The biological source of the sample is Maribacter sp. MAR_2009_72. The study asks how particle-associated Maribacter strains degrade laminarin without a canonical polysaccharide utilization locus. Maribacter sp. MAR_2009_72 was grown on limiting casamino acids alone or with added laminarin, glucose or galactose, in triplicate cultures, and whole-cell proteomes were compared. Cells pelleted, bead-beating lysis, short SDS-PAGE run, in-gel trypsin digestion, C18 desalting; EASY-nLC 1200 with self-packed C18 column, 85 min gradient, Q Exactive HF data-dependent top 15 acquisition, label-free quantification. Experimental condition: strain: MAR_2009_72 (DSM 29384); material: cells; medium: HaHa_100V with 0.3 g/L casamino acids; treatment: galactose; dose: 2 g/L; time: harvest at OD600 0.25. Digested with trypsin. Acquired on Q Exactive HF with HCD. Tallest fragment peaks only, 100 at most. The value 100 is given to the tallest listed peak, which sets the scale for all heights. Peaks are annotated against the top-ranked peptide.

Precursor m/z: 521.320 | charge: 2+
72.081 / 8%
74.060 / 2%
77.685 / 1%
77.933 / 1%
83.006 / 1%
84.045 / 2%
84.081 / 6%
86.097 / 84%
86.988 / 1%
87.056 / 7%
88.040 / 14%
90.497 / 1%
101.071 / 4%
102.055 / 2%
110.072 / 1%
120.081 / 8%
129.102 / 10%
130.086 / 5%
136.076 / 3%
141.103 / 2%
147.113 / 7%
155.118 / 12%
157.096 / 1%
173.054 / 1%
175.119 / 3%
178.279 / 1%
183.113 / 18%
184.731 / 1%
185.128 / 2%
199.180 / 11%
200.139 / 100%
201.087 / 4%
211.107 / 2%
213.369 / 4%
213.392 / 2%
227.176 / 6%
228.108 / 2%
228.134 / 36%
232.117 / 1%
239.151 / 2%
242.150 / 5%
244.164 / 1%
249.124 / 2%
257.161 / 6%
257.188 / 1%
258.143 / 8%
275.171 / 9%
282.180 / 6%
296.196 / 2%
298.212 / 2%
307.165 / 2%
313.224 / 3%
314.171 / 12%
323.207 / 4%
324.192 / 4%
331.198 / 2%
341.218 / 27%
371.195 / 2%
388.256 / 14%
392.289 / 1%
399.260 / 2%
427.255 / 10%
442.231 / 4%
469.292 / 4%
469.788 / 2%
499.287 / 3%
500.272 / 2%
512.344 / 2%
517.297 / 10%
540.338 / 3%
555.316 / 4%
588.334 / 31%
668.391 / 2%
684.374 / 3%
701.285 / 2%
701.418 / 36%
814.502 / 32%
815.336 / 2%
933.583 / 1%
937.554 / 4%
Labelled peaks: immonium E-18 = 84.05, immonium K-17 = 84.08, immonium L/I = 86.10, a1 = 87.06, immonium Q = 101.07, immonium E = 102.06, y1-18 = 129.10, y1-17 = 130.09, y1 = 147.11, internal IA = 185.13, internal LL-28 = 199.18, a2 = 200.14, internal AE = 201.09, b2-17 = 211.11, internal LL = 227.18, b2 = 228.13, internal LQ = 242.15, y2-18 = 257.16, y2-17 = 258.14, y2 = 275.17, internal LIA = 298.21, a3 = 313.22, internal IAE = 314.17, b3-18 = 323.21, b3-17 = 324.19, b3 = 341.22, internal ELQ = 371.20, y3 = 388.26, internal LIAE = 427.26, internal AELQ = 442.23, y4-18 = 499.29, y4-17 = 500.27, y4 = 517.30, y5 = 588.33, y6 = 701.42, y7 = 814.50
Rank 1: NLLIAELQK
Probability correct: 99%
Bond coverage: 7 of 8 | Precursor neutral mass: 1040.625 Da